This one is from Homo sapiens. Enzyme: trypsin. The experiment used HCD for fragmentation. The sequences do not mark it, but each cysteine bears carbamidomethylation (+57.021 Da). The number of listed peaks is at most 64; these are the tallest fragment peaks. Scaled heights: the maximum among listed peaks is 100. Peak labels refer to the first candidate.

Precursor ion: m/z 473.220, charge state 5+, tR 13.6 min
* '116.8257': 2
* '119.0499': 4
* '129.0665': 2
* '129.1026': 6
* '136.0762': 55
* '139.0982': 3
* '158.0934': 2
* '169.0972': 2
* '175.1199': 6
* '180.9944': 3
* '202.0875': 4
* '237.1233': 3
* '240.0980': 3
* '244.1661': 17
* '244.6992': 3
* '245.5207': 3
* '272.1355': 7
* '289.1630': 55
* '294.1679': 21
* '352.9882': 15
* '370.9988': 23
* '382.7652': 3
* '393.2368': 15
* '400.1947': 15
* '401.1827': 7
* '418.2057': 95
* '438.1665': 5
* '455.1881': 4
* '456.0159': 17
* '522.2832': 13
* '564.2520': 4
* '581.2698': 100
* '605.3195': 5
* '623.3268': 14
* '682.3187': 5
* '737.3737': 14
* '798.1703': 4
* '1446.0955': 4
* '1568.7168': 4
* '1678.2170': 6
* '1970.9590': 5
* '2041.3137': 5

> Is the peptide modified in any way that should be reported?
No.

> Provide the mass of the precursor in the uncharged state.
Subtract 1.00728 from the m/z and multiply the result by 5: 2361.064 Da.

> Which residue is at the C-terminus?
That is arginine (R).

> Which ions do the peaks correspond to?
175.1199 is y1+, 289.1630 is y2+, 418.2057 is y3+, 581.2698 is y4+, 682.3187 is y5+, 294.1679 is b2+, 393.2368 is b3+, 522.2832 is b4+, 623.3268 is b5+, 737.3737 is b6+, 158.0934 is y1-NH3+, 272.1355 is y2-NH3+, 400.1947 is y3-H2O+, 401.1827 is y3-NH3+, 605.3195 is b5-H2O+, 136.0762 is imm Y

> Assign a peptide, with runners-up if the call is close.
{"RHVETNQQSEKDNNTYENR": "90%"}

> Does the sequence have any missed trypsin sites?
2 missed, following R1 and K11.

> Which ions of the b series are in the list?
b2, b3, b4, b5 and b6.

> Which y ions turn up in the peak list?
y1, y2, y3, y4 and y5.

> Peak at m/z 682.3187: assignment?
m/z 682.3187 is labelled y5+, which refers to the last 5 residues (TYENR), charge 1+.